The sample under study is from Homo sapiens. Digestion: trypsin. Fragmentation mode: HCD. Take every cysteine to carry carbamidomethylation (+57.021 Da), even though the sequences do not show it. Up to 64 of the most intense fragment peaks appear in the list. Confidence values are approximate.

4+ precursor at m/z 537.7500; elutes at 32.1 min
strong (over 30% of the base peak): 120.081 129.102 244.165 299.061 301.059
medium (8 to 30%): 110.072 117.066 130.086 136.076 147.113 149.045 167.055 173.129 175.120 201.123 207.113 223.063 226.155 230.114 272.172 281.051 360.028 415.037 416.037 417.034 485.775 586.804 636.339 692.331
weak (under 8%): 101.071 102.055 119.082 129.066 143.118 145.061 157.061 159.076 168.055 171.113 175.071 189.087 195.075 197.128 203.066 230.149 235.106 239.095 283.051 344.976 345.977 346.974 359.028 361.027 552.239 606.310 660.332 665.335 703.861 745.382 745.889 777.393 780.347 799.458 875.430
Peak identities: {"y1": 147.11, "y2": 244.17, "y11++": 606.31, "y13++": 692.33, "y15++": 777.39, "b2": 145.06, "y1-H2O": 129.10, "y1-NH3": 130.09, "y2-H2O": 226.16, "y13-CH4SO++": 660.33, "y15-CH4SO++": 745.38, "a2": 117.07, "immonium F": 120.08, "y15-CH4SO++ M+1": 745.89}
Call: GSFSDTGLGDGKM[Oxidation]KSDSFAPK (confidence 0.90)
Formula: C91H142N24O34S
Theoretical neutral mass: 2146.9841 Da
Error: -6.1 ppm
Bonds covered: 6 of 20
Source protein: Thyroid hormone receptor-associated protein 3 (THRAP3, Q9Y2W1)
Protein's organism: Homo sapiens
Order not shown by the fragments: G1-S2, F3-T6, G7-L8, G9-D10, G11-A19